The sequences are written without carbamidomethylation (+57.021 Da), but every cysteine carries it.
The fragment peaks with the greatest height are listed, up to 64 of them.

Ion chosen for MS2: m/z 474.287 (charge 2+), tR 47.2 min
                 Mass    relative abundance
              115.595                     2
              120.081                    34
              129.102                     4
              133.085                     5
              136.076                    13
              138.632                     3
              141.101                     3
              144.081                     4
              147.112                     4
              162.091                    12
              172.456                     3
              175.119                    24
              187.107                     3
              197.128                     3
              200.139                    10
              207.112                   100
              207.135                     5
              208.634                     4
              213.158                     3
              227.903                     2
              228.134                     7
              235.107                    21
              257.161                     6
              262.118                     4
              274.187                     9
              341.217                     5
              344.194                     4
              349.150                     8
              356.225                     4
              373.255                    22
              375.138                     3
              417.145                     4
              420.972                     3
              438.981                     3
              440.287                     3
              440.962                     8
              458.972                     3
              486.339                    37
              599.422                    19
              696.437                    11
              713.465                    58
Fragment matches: {"175.12": "y1+ +R", "274.19": "y2+ +V", "373.26": "y3+ +V", "486.34": "y4+ +L", "599.42": "y5+ +L", "713.47": "y6+ +N", "235.11": "b2+ +SF", "349.15": "b3+ +N", "257.16": "y2-NH3+", "356.23": "y3-NH3+", "696.44": "y6-NH3+", "207.11": "a2+", "200.14": "internal NL-CO", "213.16": "internal LV", "228.13": "internal NL", "262.12": "internal FN", "341.22": "internal NLL", "440.29": "internal NLLV", "120.08": "imm F"}
Best match: SFNLLVVR
P(correct): 0.99
Modified residues: none; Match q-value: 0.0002; Residues whose order the peaks leave open: S1-F2

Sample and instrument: Enzymatic digestion was performed using trypsin. Spectra from Q Exactive, fragmentation method HCD.